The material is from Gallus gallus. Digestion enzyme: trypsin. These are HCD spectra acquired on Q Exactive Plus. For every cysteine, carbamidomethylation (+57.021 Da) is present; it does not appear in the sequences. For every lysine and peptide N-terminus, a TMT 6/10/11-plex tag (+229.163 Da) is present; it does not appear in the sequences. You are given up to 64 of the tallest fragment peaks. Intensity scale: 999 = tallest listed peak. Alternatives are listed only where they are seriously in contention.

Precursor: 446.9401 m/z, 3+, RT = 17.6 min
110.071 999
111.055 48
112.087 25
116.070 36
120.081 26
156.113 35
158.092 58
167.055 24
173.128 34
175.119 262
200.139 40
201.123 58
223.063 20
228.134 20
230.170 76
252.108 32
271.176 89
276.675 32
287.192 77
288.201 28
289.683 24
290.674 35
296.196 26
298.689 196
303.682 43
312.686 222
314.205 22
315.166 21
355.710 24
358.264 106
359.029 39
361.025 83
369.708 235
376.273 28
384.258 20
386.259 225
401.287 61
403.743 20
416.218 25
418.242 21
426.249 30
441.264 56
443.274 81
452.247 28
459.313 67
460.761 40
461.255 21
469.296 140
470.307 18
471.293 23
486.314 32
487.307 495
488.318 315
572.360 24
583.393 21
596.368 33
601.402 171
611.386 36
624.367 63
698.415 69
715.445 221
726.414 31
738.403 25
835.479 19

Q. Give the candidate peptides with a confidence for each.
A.
1. GVTHNISLLR (secure, 99%)

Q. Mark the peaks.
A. H immonium (110.071); R-NH3 immonium (112.087); y1-NH3 (158.092); int VT-CO (173.128); y1 (175.119); int NI-CO (200.139); int VT (201.123); int NI (228.134); cleaved tag (230.170); int HN (252.108); y2-NH3 (271.176); b1 (287.192); y2 (288.201); int ISL-H2O (296.196); b4-H2O 2+ (303.682); b4 2+ (312.686); int ISL (314.205); int NIS (315.166); a2 (358.264); b5 2+ (369.708); y3-NH3 (384.258); b2 (386.259); y3 (401.287); y7-NH3 2+ (418.242); b6 2+ (426.249); precursor-NH3 3+ (441.264); a3 (459.313); b7-H2O 2+ (460.761); b7-NH3 2+ (461.255); b3-H2O (469.296); y4-H2O (470.307); y4-NH3 (471.293); b3 (487.307); y4 (488.318); y5-H2O (583.393); a4 (596.368); y5 (601.402); b4 (624.367); y6-NH3 (698.415); y6 (715.445); b5 (738.403); y7-NH3 (835.479)

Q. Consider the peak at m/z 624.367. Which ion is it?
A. The ion observed at m/z 624.367 is b4. It represents the first 4 residues (GVTH), charge 1+.